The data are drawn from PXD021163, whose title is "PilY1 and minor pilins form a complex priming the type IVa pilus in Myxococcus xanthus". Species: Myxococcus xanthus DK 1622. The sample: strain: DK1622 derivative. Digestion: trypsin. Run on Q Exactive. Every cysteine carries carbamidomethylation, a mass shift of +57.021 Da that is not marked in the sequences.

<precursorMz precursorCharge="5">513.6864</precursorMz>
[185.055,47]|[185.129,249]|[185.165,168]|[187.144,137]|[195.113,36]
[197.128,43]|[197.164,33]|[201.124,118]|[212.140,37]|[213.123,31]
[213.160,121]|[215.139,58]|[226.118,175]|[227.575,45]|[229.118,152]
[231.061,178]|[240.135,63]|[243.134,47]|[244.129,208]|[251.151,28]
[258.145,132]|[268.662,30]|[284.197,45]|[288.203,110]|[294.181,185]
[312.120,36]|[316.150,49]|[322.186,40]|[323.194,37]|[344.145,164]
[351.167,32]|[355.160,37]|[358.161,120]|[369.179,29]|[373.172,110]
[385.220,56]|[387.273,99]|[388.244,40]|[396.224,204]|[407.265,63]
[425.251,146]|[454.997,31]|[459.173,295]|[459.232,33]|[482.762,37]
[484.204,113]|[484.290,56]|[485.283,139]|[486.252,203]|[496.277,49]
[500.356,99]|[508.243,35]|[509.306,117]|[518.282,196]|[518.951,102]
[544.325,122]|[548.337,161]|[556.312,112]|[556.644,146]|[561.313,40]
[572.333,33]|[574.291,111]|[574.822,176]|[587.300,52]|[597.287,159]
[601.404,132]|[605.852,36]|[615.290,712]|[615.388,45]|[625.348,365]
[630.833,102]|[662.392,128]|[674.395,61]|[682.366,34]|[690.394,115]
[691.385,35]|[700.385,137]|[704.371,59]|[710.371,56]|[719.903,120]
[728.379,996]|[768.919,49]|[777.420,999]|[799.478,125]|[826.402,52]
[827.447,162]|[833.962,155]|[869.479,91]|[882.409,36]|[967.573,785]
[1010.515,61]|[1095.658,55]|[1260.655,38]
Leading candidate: KEDLEIVAIN[Deamidated]DLDKPAALAHLFK
How sure: 99%
PTMs: deamidation on N10; Error: +2.3 ppm; Matched intensity: 68%; Measured neutral mass: 2563.396 Da
Matched peaks: 185.129 (int AI), 185.165 (int IV-CO), 201.124 (int DL-CO), 213.160 (int IV), 215.139 (int LE-CO), 229.118 (int DL), 231.061 (int N[Deamidated]D), 240.135 (b2-H2O+), 243.134 (int LE), 244.129 (int DK), 251.151 (int HL), 258.145 (b2+), 284.197 (int IVA), 294.181 (y2+), 322.186 (int LAH), 323.194 (y9+++), 344.145 (int IN[Deamidated]D), 355.160 (b3-H2O+), 358.161 (int EDL), 373.172 (b3+), 407.265 (y3+), 459.173 (int N[Deamidated]DLD), 484.290 (y9++), 486.252 (b4+), 544.325 (y4+), 548.337 (y10++), 556.312 (y15+++), 556.644 (y15+++ isotope), 561.313 (int PAALAH), 587.300 (a5+), 597.287 (b5-H2O+), 605.852 (y11++), 615.290 (b5+), 662.392 (y12++), 700.385 (a6+), 710.371 (b6-H2O+), 719.903 (y13++), 728.379 (b6+), 768.919 (y14-NH3++), 777.420 (y14++), 799.478 (y7+), 827.447 (b7+), 833.962 (y15++), 869.479 (y16++), 967.573 (y9+), 1095.658 (y10+)